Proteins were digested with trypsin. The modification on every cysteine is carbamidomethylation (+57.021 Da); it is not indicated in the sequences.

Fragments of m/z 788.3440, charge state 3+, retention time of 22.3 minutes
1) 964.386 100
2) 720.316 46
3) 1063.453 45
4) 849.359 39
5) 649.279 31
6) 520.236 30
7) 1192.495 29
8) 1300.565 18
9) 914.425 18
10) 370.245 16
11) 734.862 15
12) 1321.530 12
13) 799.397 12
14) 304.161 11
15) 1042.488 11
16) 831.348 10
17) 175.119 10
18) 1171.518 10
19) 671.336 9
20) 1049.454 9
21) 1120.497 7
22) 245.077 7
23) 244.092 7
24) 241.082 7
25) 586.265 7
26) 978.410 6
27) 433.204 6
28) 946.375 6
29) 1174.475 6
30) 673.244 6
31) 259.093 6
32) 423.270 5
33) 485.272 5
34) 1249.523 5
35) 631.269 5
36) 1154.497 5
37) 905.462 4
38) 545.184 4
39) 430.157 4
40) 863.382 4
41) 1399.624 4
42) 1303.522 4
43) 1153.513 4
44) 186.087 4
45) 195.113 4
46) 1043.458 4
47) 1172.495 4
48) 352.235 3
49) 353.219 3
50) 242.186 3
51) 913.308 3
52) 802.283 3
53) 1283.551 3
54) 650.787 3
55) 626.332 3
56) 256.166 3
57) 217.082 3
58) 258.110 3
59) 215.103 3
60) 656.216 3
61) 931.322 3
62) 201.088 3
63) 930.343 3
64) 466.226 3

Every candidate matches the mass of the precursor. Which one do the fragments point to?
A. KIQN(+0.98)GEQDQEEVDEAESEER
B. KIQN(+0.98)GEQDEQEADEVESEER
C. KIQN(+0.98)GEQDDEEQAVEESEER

Choose A, KIQN(+0.98)GEQDQEEVDEAESEER.

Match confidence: confident
Peak annotations:
m/z 175.12: y_1
m/z 201.09: int EA
m/z 215.10: int VD
m/z 217.08: int ES
m/z 241.08: int EE-H2O
m/z 242.19: b_2
m/z 244.09: int QN(+0.98)
m/z 245.08: int DE
m/z 258.11: int EQ
m/z 259.09: int EE
m/z 304.16: y_2
m/z 352.24: b_3-H2O
m/z 353.22: b_3-NH3
m/z 370.25: b_3
m/z 430.16: int QN(+0.98)GE
m/z 433.20: y_3
m/z 485.27: b_4
m/z 520.24: y_4
m/z 586.27: b_10++
m/z 631.27: y_5-H2O
m/z 649.28: y_5
m/z 650.79: b_11++
m/z 671.34: b_6
m/z 720.32: y_6
m/z 799.40: b_7
m/z 831.35: y_7-H2O
m/z 849.36: y_7
m/z 914.43: b_8
m/z 946.38: y_8-H2O
m/z 964.39: y_8
m/z 1042.49: b_9
m/z 1063.45: y_9
m/z 1153.51: b_10-H2O
m/z 1154.50: b_10-NH3
m/z 1171.52: b_10
m/z 1192.50: y_10
m/z 1300.57: b_11
m/z 1303.52: y_11-H2O
m/z 1321.53: y_11
m/z 1399.62: b_12